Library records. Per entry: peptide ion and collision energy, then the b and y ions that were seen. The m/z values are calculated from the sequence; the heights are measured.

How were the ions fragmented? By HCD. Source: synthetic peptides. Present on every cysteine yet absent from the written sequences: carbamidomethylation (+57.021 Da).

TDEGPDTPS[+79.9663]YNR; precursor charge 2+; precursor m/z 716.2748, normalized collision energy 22
175.1190;150 (y(1))
217.0819;669 (b(2))
289.1619;170 (y(2))
346.1245;589 (b(3))
403.1460;420 (b(4))
515.2055;380 (y(8)++)
543.7162;559 (y(9)++)
608.2375;999 (y(10)++)
615.2256;330 (b(6))
665.7510;240 (y(11)++)
817.3240;420 (y(6))
1029.4037;839 (y(8))
1086.4252;779 (y(9))
1215.4678;110 (y(10))

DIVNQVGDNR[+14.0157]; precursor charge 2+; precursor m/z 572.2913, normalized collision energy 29
189.1346;80 (y(1))
229.1183;839 (b(2))
303.1775;769 (y(2))
328.1867;230 (b(3))
351.6801;20 (y(6)++)
408.7016;80 (y(7)++)
418.2045;120 (y(3))
442.2296;90 (b(4))
458.2358;50 (y(8)++)
475.2259;999 (y(4))
570.2882;130 (b(5))
574.2944;719 (y(5))
669.3566;40 (b(6))
702.3529;320 (y(6))
816.3959;789 (y(7))
915.4643;300 (y(8))

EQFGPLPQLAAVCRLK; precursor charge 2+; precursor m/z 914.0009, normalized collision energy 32
147.1128;20 (y(1))
258.1085;180 (b(2))
260.1969;10 (y(2))
405.1768;30 (b(3))
416.2980;30 (y(3))
462.1983;20 (b(4))
576.3286;90 (y(4))
578.3370;280 (y(10)++)
672.3351;40 (b(6))
675.3970;70 (y(5))
683.4054;50 (y(12)++)
711.9161;90 (y(13)++)
746.4341;120 (y(6))
785.4503;100 (y(14)++)
817.4713;200 (y(7))
930.5554;140 (y(8))
1010.5306;20 (b(9))
1058.6139;50 (y(9))
1155.6666;999 (y(10))
1268.7507;50 (y(11))
1365.8035;160 (y(12))
1422.8250;150 (y(13))
1569.8934;80 (y(14))

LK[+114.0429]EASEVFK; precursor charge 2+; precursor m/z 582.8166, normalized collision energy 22
147.1128;120 (y(1))
294.1812;140 (y(2))
356.2292;320 (b(2))
393.2496;50 (y(3))
485.2718;130 (b(3))
526.2745;380 (y(8)++)
556.3090;40 (b(4))
609.3243;70 (y(5))
643.3409;30 (b(5))
680.3614;190 (y(6))
772.3835;40 (b(6))
809.4039;999 (y(7))
871.4520;140 (b(7))
1018.5204;150 (b(8))
1051.5419;60 (y(8))

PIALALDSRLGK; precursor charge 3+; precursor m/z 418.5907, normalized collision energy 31
147.1128;103 (y(1))
204.1343;103 (y(2))
211.1441;551 (b(2))
280.6794;758 (y(5)++)
282.1812;930 (b(3))
317.2183;103 (y(3))
394.7349;172 (y(7)++)
395.2653;482 (b(4))
430.2534;551 (y(8)++)
466.3024;482 (b(5))
473.3195;69 (y(4))
486.7955;413 (y(9)++)
522.3140;620 (y(10)++)
560.3515;586 (y(5))
578.8561;172 (y(11)++)
675.3784;999 (y(6))
788.4625;551 (y(7))
859.4996;999 (y(8))
972.5837;138 (y(9))
1043.6207;69 (y(10))

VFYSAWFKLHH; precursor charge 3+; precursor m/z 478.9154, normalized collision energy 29
136.0781;400 (immonium Y)
156.0768;999 (y(1))
247.1441;350 (b(2))
293.1357;140 (y(2))
341.1952;20 (y(5)++)
406.2197;120 (y(3))
434.2348;170 (y(6)++)
469.7534;230 (y(7)++)
513.2694;430 (y(8)++)
534.3147;150 (y(4))
571.8053;20 (b(9)++)
594.8011;799 (y(9)++)
668.3353;310 (y(10)++)
681.3831;250 (y(5))
867.4624;140 (y(6))
938.4995;90 (y(7))
1025.5316;140 (y(8))

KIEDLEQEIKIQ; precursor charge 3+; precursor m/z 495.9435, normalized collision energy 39
147.0764;734 (y(1))
242.1863;705 (b(2))
251.1734;29 (y(4)++)
260.1605;558 (y(2))
371.2289;676 (b(3))
388.2554;852 (y(3))
486.2558;999 (b(4))
501.3395;470 (y(4))
599.3399;617 (b(5))
630.3821;235 (y(5))
728.3825;294 (b(6))
758.4407;59 (y(6))
856.4411;59 (b(7))
985.4836;29 (b(8))